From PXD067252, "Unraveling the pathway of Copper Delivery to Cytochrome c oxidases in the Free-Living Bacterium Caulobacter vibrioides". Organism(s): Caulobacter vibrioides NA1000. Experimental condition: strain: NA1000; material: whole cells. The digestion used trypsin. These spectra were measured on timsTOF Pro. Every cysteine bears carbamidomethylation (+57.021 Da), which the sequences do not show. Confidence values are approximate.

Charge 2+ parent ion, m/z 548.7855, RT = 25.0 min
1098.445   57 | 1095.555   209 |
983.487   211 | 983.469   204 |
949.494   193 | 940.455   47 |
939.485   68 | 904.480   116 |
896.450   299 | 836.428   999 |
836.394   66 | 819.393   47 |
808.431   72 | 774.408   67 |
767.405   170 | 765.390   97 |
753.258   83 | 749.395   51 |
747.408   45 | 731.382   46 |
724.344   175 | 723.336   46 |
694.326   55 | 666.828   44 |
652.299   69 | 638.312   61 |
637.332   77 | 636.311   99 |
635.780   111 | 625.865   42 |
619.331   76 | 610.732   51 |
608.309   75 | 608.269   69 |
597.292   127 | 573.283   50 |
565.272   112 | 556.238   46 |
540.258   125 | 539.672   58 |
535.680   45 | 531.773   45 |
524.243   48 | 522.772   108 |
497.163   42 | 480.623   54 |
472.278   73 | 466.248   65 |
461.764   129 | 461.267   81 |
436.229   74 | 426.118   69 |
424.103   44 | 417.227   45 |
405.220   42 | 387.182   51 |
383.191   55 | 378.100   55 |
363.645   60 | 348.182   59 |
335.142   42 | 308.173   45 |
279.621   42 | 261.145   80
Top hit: LSEGLHQAIE
Conf.: 99%
Other contenders: none close
Modifications: none
Formula: C47H77N13O17
Theoretical neutral mass: 1095.5560 Da
Precursor mass error: +0.4 ppm
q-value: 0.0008
Measured neutral mass: 1095.556 Da
Peptide ends: one end was not made by the enzyme
Marked peaks:
1098.445   57 ? | 1095.555   209 ? |
983.487   211 y9 | 983.469   204 ? |
949.494   193 ? | 940.455   47 ? |
939.485   68 ? | 904.480   116 ? |
896.450   299 y8 | 836.428   999 b8 |
836.394   66 ? | 819.393   47 b8-NH3 |
808.431   72 a8 | 774.408   67 ? |
767.405   170 y7 | 765.390   97 b7 |
753.258   83 ? | 749.395   51 y7-H2O |
747.408   45 ? | 731.382   46 ? |
724.344   175 ? | 723.336   46 ? |
694.326   55 ? | 666.828   44 ? |
652.299   69 ? | 638.312   61 ? |
637.332   77 b6 | 636.311   99 ? |
635.780   111 ? | 625.865   42 ? |
619.331   76 ? | 610.732   51 ? |
608.309   75 ? | 608.269   69 ? |
597.292   127 ? | 573.283   50 ? |
565.272   112 ? | 556.238   46 ? |
540.258   125 ? | 539.672   58 ? |
535.680   45 ? | 531.773   45 ? |
524.243   48 ? | 522.772   108 ? |
497.163   42 ? | 480.623   54 ? |
472.278   73 ? | 466.248   65 ? |
461.764   129 ? | 461.267   81 ? |
436.229   74 int GLHQ | 426.118   69 ? |
424.103   44 ? | 417.227   45 ? |
405.220   42 ? | 387.182   51 ? |
383.191   55 ? | 378.100   55 ? |
363.645   60 ? | 348.182   59 ? |
335.142   42 ? | 308.173   45 int GLH |
279.621   42 ? | 261.145   80 y2